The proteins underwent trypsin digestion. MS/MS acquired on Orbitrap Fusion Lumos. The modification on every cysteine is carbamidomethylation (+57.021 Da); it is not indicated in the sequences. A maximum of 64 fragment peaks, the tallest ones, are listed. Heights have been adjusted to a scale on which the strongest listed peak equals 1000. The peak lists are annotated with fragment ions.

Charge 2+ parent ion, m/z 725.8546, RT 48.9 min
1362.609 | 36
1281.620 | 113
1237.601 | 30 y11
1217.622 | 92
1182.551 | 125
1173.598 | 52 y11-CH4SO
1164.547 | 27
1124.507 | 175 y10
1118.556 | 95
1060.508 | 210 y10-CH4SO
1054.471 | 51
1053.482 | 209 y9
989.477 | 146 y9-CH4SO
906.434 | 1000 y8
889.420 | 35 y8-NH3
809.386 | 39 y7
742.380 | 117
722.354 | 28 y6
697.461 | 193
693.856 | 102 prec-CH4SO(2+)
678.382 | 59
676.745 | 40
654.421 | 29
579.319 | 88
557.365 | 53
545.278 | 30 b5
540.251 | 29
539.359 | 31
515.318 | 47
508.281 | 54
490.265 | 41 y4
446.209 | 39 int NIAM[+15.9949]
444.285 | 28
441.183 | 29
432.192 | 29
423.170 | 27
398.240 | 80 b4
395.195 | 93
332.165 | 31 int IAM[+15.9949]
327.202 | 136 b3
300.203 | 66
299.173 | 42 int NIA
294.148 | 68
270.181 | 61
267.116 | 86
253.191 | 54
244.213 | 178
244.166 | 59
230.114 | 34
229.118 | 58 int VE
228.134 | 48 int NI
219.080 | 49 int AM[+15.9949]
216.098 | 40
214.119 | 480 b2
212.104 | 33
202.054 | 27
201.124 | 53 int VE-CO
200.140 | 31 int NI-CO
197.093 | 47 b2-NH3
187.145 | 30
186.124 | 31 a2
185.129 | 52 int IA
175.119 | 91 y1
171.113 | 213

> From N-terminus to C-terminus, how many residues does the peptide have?
Residue count: 13.

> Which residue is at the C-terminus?
R (arginine).

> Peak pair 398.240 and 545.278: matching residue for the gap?
Gap of 147.038 observed, consistent with residue mass 147.035 for methionine (M) with oxidation.

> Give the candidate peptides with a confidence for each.
VNIAM[+15.9949]PSTMSVER - firm, 99%

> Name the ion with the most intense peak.
mz=906.434; ion=y8; description=the last 8 residues (PSTMSVER), charge 1+